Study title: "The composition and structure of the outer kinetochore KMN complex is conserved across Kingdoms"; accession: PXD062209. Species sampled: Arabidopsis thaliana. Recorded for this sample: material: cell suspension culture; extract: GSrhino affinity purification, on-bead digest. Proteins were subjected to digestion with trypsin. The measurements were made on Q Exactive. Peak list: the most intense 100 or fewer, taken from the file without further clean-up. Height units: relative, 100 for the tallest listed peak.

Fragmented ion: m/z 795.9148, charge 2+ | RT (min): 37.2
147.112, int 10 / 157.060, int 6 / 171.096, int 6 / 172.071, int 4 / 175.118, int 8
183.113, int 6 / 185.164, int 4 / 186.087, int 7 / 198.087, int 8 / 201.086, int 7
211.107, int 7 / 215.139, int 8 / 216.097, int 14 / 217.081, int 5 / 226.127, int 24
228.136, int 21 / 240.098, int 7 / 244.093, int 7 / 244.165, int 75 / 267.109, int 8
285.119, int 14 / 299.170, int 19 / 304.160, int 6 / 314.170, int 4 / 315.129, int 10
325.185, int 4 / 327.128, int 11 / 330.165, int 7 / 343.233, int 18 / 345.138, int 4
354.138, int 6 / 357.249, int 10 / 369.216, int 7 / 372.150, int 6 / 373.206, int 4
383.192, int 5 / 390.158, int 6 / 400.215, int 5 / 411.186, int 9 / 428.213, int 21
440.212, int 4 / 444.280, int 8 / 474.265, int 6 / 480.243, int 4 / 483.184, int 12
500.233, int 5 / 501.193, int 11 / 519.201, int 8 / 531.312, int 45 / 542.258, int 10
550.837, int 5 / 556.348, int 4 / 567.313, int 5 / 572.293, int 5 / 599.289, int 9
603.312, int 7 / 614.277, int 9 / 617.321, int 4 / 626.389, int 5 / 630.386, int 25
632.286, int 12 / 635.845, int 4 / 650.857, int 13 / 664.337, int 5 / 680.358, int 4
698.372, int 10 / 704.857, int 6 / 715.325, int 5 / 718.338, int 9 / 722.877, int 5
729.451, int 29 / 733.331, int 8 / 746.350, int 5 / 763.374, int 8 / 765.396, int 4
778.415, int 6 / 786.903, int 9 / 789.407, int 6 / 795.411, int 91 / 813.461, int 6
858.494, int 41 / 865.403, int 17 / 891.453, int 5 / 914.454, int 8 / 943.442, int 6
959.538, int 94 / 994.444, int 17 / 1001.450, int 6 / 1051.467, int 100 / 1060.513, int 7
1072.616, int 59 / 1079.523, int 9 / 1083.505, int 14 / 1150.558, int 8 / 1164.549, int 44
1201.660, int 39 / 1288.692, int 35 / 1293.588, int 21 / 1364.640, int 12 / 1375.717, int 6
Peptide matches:
1. GASSSELTEVVSTVPK	confident
Mods: none
Monoisotopic mass: 1589.8148 Da
Matched intensity: 45%
Bonds covered: 13 of 15
Observed mass: 1589.815 Da
Fragment assignments:
  147.112 y1
  198.087 b3-H2O
  215.139 internal LT
  216.097 b3
  217.081 internal SE
  244.165 y2
  285.119 b4-H2O
  330.165 internal SEL
  343.233 y3
  372.150 b5-H2O
  390.158 b5
  444.280 y4
  501.193 b6-H2O
  519.201 b6
  531.312 y5
  614.277 b7-H2O
  630.386 y6
  632.286 b7
  635.845 y12-H2O^2
  715.325 b8-H2O
  722.877 y14-H2O^2
  729.451 y7
  733.331 b8
  786.903 parent-H2O^2
  858.494 y8
  943.442 b10-H2O
  959.538 y9
  1060.513 b11
  1072.616 y10
  1201.660 y11
  1288.692 y12
  1375.717 y13
Probably co-isolated: ELAQAYEVLSDPEK/2 at m/z 796.40, with b3 314.170, y3 373.206, y9 1079.523, y10 1150.558